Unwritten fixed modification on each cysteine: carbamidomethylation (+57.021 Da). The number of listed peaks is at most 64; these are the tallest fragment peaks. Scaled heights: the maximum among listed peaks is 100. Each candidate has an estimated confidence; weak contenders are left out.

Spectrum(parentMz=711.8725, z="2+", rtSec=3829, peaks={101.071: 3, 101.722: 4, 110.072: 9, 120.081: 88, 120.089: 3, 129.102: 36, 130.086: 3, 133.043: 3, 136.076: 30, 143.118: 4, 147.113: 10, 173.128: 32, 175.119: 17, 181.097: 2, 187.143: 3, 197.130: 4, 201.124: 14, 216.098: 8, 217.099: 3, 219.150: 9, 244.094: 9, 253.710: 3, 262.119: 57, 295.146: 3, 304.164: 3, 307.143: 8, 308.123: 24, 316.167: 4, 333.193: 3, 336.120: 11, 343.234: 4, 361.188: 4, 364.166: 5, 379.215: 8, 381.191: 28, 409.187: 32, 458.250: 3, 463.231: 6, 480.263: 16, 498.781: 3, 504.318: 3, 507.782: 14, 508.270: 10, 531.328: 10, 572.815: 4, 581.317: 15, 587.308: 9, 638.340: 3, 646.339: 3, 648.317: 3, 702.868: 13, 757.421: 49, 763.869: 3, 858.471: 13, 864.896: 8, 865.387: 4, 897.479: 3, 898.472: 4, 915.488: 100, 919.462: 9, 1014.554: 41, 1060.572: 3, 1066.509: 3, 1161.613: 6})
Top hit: GGFFVGTPEKVER [0.99]
Molecular formula: C65H99N17O19; Theoretical neutral mass: 1421.7303 Da; Explained intensity: 61%; Protein: AB hydrolase-1 domain-containing protein (NEMVEDRAFT_v1g237970, A7RFZ6); Residues: 421-433; Precursor neutral mass: 1421.730 Da; Residues the ladder does not order: G1-F3, P8-E9, K10-V11
Peak assignments: 120.081 [immonium F]; 175.119 [y1]; 262.119 [b3]; 295.146 [int. FF]; 304.164 [y2]; 379.215 [y6(2+)]; 381.191 [a4]; 409.187 [b4]; 458.250 [y8(2+)]; 498.781 [y9-H2O(2+)]; 507.782 [y9(2+)]; 531.328 [y4]; 581.317 [y10(2+)]; 646.339 [y11-NH3(2+)]; 648.317 [b7-H2O]; 702.868 [prec-H2O(2+)]; 757.421 [y6]; 858.471 [y7]; 897.479 [y8-H2O]; 898.472 [y8-NH3]; 915.488 [y8]; 1014.554 [y9]; 1161.613 [y10]

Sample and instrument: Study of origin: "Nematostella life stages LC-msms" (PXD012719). Biological source: Nematostella vectensis. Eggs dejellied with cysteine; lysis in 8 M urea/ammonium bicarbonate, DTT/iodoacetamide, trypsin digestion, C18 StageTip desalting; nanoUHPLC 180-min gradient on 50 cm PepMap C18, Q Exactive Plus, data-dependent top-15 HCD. Protease for the digest: trypsin. Ion dissociation was performed by HCD.